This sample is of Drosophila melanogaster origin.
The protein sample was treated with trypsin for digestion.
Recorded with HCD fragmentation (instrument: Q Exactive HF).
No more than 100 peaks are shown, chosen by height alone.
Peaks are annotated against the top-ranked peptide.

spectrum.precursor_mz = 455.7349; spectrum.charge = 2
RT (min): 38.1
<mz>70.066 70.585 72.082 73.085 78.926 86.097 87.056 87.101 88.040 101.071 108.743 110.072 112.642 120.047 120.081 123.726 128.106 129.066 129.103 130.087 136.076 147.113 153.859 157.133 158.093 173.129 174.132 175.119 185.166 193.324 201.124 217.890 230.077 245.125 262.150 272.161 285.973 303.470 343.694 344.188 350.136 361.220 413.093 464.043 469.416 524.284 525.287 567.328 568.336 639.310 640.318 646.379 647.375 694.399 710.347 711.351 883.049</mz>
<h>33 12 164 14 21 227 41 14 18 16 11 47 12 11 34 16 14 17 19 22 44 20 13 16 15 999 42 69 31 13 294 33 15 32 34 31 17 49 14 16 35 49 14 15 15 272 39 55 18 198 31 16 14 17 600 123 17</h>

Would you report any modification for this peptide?
No modification to report.

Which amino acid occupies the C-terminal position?
Arginine, R.

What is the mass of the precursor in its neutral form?
Multiplying (m/z − 1.00728) by 2 gives a neutral mass of 909.455 Da.

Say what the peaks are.
72.082 imm. V, 73.085 imm. V 13C, 86.097 imm. L/I, 87.101 imm. L/I 13C, 88.040 imm. D, 136.076 imm. Y, 158.093 y1-NH3, 173.129 a2, 174.132 a2 13C, 175.119 y1, 201.124 b2, 245.125 y2-NH3, 262.150 y2, 272.161 b3, 350.136 internal-ADY, 361.220 y3, 524.284 y4, 525.287 y4 13C, 639.310 y5, 640.318 y5 13C, 710.347 y6, 711.351 y6 13C

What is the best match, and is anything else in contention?
SLADYVSR, 99%